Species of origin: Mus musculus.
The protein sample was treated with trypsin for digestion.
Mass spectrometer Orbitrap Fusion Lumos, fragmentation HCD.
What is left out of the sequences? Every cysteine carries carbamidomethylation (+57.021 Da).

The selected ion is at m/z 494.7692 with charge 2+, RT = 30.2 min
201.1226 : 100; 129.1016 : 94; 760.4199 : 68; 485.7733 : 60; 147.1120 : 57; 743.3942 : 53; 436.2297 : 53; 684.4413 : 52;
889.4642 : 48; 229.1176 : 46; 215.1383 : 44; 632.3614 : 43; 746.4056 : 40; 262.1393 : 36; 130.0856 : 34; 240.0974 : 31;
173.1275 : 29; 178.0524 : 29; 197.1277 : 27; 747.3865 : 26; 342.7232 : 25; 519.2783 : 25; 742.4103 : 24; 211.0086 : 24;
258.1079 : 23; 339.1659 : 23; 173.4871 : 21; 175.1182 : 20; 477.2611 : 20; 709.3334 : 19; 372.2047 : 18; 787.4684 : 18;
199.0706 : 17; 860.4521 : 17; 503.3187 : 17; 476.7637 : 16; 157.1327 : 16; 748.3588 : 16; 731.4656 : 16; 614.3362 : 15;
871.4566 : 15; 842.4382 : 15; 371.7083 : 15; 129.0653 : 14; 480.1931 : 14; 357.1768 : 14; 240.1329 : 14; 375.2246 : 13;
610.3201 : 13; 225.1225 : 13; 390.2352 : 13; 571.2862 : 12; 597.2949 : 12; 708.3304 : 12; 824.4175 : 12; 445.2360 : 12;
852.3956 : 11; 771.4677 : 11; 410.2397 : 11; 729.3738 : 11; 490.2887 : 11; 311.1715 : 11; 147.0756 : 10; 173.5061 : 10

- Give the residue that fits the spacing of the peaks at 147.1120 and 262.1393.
  For a gap of 115.0273, the match is aspartate (D), with residue mass 115.0269.

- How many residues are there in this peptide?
  A total of 8 residues.

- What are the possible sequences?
  1) ELNLEKDK (confidence 99%)

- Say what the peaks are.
  147.1120 = y1; 262.1393 = y2; 390.2352 = y3; 519.2783 = y4; 632.3614 = y5; 746.4056 = y6; 357.1768 = b3; 129.1016 = y1-H2O; 130.0856 = y1-NH3; 729.3738 = y6-NH3; 225.1225 = b2-H2O; 339.1659 = b3-H2O; 824.4175 = b7-H2O; 215.1383 = a2

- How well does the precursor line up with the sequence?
  m/z (calc) = 494.7691; error = +0.2 ppm.